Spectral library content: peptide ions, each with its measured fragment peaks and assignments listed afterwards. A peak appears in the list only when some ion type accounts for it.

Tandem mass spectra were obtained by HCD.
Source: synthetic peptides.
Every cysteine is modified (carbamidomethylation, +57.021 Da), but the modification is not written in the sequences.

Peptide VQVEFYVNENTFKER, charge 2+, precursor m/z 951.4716
175.119 = 10 y1; 200.138 = 5 a2; 211.107 = 15 b2-NH3; 228.134 = 100 b2; 229.116 = 6 int. VE
304.161 = 11 y2; 327.202 = 32 b3; 357.175 = 8 int. QVE; 376.186 = 11 int. VEF; 432.255 = 9 y3
456.245 = 23 b4; 504.243 = 9 int. QVEF; 539.250 = 7 int. VEFY; 575.318 = 6 a5; 579.324 = 8 y4
603.314 = 14 b5; 650.313 = 8 y10++; 723.852 = 16 y11++; 766.375 = 18 b6; 788.374 = 26 y12++
794.414 = 17 y6; 837.909 = 52 y13++; 865.448 = 6 b7; 892.933 = 6 y14-H2O++; 893.426 = 10 y14-NH3++
901.938 = 17 y14++; 923.457 = 16 y7; 942.469 = 16 parent-H2O++; 942.961 = 26 parent-NH3++; 1020.473 = 10 y8-NH3
1037.499 = 68 y8; 1136.568 = 58 y9; 1282.609 = 6 y10-NH3; 1299.632 = 63 y10; 1446.700 = 47 y11
1575.744 = 37 y12; 1674.812 = 33 y13
Assignment confidence: secure